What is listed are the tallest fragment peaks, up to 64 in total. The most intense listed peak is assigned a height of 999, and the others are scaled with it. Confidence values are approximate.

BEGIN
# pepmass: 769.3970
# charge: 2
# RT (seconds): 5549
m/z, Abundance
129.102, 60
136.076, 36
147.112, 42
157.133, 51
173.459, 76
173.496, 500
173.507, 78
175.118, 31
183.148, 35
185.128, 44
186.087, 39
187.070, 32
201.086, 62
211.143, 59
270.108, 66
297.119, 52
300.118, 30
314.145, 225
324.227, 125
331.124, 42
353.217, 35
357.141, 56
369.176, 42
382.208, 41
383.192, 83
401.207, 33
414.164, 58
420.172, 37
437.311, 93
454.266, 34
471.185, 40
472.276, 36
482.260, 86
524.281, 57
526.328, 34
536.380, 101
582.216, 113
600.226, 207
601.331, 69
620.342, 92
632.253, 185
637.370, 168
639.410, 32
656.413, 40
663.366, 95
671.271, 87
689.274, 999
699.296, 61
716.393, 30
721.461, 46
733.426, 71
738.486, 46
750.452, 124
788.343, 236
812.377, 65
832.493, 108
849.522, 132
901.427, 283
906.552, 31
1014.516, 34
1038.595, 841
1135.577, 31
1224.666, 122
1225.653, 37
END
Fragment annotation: 183.148 -> internal-PL-CO | 186.087 -> b2 | 187.070 -> internal-GE | 201.086 -> y2-H2O | 211.143 -> internal-PL | 270.108 -> internal-GPD | 297.119 -> b3-NH3 | 300.118 -> internal-PDS | 314.145 -> b3 | 324.227 -> internal-PLL | 331.124 -> internal-SGGE | 357.141 -> internal-GPDS | 369.176 -> internal-VGPD | 414.164 -> internal-PDSGG | 420.172 -> y5 | 437.311 -> internal-PLLL | 524.281 -> b5 | 536.380 -> internal-PLLLV | 620.342 -> b6-NH3 | 632.253 -> y7 | 637.370 -> b6 | 671.271 -> y8-H2O | 689.274 -> y8 | 733.426 -> b7-NH3 | 750.452 -> b7 | 788.343 -> y9 | 832.493 -> b8-NH3 | 849.522 -> b8 | 901.427 -> y10 | 906.552 -> b9 | 1014.516 -> y11 | 1224.666 -> y13
Match: NAQPLLLVGPDSGGEA
How sure: very high
Modifications: none
Molecular formula: C66H108N18O24
Calculated mass: 1536.7784 Da
Bond coverage: 8 of 15
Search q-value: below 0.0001

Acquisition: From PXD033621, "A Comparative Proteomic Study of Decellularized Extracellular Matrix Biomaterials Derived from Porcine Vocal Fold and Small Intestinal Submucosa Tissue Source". Species of origin: Sus scrofa. Experimental condition: material: vocal fold; treatment: native (not decellularized). Enzyme used for proteolysis: trypsin. Spectra from Orbitrap Fusion.